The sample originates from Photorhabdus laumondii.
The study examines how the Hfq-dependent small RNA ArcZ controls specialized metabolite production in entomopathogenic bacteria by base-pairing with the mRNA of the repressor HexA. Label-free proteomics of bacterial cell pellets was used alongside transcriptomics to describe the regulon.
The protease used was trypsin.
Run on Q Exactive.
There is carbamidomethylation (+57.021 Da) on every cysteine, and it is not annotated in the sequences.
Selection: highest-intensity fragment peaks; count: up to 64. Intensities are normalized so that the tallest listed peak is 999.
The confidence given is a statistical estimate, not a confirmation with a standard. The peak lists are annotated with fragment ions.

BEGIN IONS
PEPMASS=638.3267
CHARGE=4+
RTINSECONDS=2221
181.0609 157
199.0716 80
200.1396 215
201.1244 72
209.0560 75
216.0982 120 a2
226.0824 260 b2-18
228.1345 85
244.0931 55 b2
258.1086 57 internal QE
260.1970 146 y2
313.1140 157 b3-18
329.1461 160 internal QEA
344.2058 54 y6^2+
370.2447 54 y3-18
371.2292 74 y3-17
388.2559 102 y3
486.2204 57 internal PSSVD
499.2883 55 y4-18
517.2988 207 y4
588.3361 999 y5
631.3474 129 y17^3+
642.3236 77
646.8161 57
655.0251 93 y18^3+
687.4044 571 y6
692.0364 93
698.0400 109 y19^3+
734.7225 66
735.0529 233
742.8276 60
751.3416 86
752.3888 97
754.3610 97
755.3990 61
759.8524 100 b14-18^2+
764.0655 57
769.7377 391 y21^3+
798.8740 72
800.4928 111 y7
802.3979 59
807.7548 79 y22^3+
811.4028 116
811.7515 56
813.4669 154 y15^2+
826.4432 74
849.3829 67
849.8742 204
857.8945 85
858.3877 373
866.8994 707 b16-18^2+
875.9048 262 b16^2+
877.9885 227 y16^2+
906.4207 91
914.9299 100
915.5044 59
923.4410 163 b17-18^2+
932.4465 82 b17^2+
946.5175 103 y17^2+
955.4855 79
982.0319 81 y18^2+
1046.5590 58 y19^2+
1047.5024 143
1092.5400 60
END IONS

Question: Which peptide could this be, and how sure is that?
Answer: ENSQEAHEAIRPSSVDIVAEQLK
Confidence in the match: near certain, 99%

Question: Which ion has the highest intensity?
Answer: m/z 588.3361 is assigned as y5, that is, the last 5 residues (AEQLK), charge 1+.

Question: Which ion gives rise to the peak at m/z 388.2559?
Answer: mz=388.2559; ion=y3; description=the last 3 residues (QLK), charge 1+

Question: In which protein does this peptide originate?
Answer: DNA topoisomerase 1 (topA, A0A6L9JNB5), residues 359 to 381.